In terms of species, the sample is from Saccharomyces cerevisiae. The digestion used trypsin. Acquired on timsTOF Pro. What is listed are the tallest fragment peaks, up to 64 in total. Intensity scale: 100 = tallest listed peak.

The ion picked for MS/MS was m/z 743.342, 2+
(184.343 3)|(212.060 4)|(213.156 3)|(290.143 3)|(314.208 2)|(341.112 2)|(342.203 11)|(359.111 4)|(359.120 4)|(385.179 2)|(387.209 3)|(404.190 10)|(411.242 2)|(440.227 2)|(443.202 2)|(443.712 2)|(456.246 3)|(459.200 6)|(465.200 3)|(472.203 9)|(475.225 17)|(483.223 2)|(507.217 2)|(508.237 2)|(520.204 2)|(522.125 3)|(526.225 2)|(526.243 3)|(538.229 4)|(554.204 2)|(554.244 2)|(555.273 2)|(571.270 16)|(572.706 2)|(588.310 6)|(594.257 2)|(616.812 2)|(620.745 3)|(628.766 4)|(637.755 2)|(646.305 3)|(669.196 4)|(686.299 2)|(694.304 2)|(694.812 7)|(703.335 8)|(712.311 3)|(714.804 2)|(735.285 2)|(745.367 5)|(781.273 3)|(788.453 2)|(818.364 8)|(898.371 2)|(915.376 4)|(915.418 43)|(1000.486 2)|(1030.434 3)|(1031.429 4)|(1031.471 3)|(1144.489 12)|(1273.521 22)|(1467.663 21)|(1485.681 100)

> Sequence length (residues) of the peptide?
13 residues long.

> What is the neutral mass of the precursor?
1484.669 Da, the result of (m/z minus 1.00728) times 2.

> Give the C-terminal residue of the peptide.
Arginine, i.e. R.

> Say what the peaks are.
- b2, 213.156
- y2, 290.143
- a3, 314.208
- b3, 342.203
- internal END, 359.120
- y3, 404.190
- b4, 456.246
- internal LEND, 472.203
- y4, 475.225
- y9-NH3++, 507.217
- b5-NH3, 554.244
- b5, 571.270
- y5, 588.310
- y11-NH3++, 628.766
- y6-NH3, 686.299
- y6, 703.335
- y7, 818.364
- b8, 898.371
- y8, 915.418
- y9, 1030.434
- y9 13C, 1031.429
- y10, 1144.489
- y11, 1273.521
- precursor, 1485.681

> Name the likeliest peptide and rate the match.
VLENDPDDIANDR
Probability: 0.99
Close rivals: nothing close

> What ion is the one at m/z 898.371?
m/z: 898.371 | Ion: b8 | Description: the first 8 residues (VLENDPDD), charge 1+